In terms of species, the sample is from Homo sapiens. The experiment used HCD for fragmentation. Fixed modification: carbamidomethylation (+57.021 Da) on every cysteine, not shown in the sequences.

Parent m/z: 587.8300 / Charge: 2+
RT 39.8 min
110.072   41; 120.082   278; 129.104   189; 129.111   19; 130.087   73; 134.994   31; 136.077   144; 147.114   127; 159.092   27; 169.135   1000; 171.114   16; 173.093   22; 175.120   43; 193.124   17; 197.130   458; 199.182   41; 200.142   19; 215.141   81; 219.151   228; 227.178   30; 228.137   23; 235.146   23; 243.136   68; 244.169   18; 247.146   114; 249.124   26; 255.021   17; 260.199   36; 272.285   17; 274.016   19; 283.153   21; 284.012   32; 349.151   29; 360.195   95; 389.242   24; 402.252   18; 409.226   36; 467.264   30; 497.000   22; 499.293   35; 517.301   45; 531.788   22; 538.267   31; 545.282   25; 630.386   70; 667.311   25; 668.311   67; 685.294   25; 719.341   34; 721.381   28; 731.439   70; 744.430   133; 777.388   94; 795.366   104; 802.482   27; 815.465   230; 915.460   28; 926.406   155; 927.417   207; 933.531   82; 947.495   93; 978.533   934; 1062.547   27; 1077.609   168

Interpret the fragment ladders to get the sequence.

Precursor at m/z 587.8300 and 2+, hence neutral mass 1173.645 Da.

Reading the y ions from the C-terminus, with water plus a proton (19.018) as the start:
y1 147.114: +128.096 = K
y2 260.199: +113.085 = L/I
y3 389.242: +129.043 = E
y4 517.301: +128.059 = Q
y5 630.386: +113.085 = L/I
y6 744.430: +114.044 = N
y7 815.465: +71.035 = A
y8 978.533: +163.068 = Y
y9 1077.609: +99.076 = V
From the last y ion to the whole peptide (MH+): 97.04 = P

With a proton (1.007) as the starting point, the b ladder from the N-terminus reads:
b2 197.130: +196.123 = perhaps P + V (order unknown)
b3 360.195: +163.065 = Y
b 915.460: +555.265 = an unassigned stretch
Difference between MH+ less water and the last b ion: 241.18 = perhaps K + L/I (order unknown)

The peptide PVYANLQELK is the match, with a theoretical mass of 1173.639 Da. The ladders do not distinguish L from I.

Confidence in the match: 99%
Identified fragments: y1 147.114; y2 260.199; y3 389.242; y4 517.301; y5 630.386; y6 744.430; y7 815.465; y8 978.533; y9 1077.609; b2 197.130; b3 360.195; b8 915.460; y1-H2O 129.104; y1-NH3 130.087; y4-H2O 499.293; a2 169.135; int. NL-CO 200.142; int. EL-CO 215.141; int. NL 228.137; int. EL 243.136; int. YAN 349.151; imm Y 136.077